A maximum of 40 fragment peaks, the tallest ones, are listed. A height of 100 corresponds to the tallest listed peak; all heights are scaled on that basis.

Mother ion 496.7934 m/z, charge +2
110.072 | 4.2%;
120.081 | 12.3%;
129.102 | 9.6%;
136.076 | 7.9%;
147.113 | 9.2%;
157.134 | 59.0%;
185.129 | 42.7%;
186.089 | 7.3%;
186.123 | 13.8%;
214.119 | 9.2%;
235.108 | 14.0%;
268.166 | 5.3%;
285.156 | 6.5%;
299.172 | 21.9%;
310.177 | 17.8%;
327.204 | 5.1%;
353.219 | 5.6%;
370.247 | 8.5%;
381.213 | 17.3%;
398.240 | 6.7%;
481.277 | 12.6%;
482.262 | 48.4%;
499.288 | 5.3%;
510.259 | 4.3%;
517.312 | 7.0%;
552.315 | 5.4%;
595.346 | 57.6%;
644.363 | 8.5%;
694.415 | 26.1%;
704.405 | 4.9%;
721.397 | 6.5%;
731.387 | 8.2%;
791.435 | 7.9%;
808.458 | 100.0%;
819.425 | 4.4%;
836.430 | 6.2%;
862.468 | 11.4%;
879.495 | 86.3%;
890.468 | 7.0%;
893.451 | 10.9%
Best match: IANVITAYK (prob. 0.99)
PTMs: none; Molecular formula: C46H77N11O13; Calculated monoisotopic mass: 991.5702 Da; Share of listed intensity explained: 83%; Bond coverage: 8 of 8; Protein: Endothelin-converting enzyme 1 (Celly_1578, F0RA58); Observed mass: 991.572 Da; Order not fixed by the main ion series: none
Identified fragments:
110.072 | 4.2% ?;
120.081 | 12.3% ?;
129.102 | 9.6% y1-H2O;
136.076 | 7.9% Imm-Y;
147.113 | 9.2% y1;
157.134 | 59.0% a2;
185.129 | 42.7% b2;
186.089 | 7.3% int. AN;
186.123 | 13.8% int. NV-CO;
214.119 | 9.2% int. NV;
235.108 | 14.0% int. AY;
268.166 | 5.3% ?;
285.156 | 6.5% int. ANV;
299.172 | 21.9% b3;
310.177 | 17.8% y2;
327.204 | 5.1% int. NVI;
353.219 | 5.6% ?;
370.247 | 8.5% a4;
381.213 | 17.3% y3;
398.240 | 6.7% b4;
481.277 | 12.6% ?;
482.262 | 48.4% y4;
499.288 | 5.3% ?;
510.259 | 4.3% ?;
517.312 | 7.0% ?;
552.315 | 5.4% ?;
595.346 | 57.6% y5;
644.363 | 8.5% ?;
694.415 | 26.1% y6;
704.405 | 4.9% ?;
721.397 | 6.5% ?;
731.387 | 8.2% ?;
791.435 | 7.9% y7-NH3;
808.458 | 100.0% y7;
819.425 | 4.4% ?;
836.430 | 6.2% ?;
862.468 | 11.4% y8-NH3;
879.495 | 86.3% y8;
890.468 | 7.0% ?;
893.451 | 10.9% ?

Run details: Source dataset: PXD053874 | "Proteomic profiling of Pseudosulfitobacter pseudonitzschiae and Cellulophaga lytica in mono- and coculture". The study's record names Cellulophaga lytica and Pseudosulfitobacter pseudonitzschiae. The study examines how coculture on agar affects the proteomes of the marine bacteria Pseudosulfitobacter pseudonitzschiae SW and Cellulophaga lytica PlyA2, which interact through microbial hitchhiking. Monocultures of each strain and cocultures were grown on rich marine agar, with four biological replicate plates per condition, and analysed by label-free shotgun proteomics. Enzymatic digestion was performed using trypsin. For these measurements the instrument was Orbitrap Exploris 480 and fragmentation was done by HCD.